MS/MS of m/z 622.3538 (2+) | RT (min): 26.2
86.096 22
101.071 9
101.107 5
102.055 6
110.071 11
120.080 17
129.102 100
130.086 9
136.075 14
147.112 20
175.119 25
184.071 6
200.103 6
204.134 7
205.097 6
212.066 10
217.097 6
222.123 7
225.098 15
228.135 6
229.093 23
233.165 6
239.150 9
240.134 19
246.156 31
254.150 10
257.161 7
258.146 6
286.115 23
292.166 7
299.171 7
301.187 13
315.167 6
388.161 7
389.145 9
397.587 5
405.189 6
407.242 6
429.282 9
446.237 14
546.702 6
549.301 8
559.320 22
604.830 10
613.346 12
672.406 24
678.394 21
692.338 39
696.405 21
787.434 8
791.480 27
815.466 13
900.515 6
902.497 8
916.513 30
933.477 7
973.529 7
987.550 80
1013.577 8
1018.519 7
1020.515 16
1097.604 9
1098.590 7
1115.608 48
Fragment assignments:
175.119 → y1
246.156 → y2
446.237 → y4
559.320 → y5
672.406 → y6
815.466 → y7
916.513 → y8
987.550 → y9
1115.608 → y10
257.161 → b2
1097.604 → y10-H2O
1098.590 → y10-NH3
549.301 → y10-H2O++
239.150 → b2-H2O
240.134 → b2-NH3
101.107 → a1
613.346 → parent-H2O++
86.096 → Imm-L/I
101.071 → Imm-Q
102.055 → Imm-E
Candidates, best first: {"KQATE(+14.02)LLAEAR": 0.90}
Modified residues: methylation on E5
Molecular formula: C53H94N16O18
Calculated monoisotopic mass: 1242.6932 Da
Intensity explained: 41%
Cleavages seen: 9 of 10
Source protein: Protein translocase subunit SecA (secA, A0A0T7APW0)
Protein positions: 344-354
Species: Prevotella intermedia

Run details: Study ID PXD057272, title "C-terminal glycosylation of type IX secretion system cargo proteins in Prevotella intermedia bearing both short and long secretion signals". The biological source of the sample is Prevotella intermedia ATCC 25611 = DSM 20706. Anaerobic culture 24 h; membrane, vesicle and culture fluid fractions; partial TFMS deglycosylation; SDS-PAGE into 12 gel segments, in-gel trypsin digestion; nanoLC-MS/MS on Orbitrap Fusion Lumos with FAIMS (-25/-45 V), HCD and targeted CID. The sample: strain: ATCC 25611; medium: brain-heart infusion and tryptic soy broth with hemin, vitamin K and cysteine; time: 24 h growth. Enzymatic digestion was performed using trypsin. These spectra were measured on Orbitrap Fusion Lumos.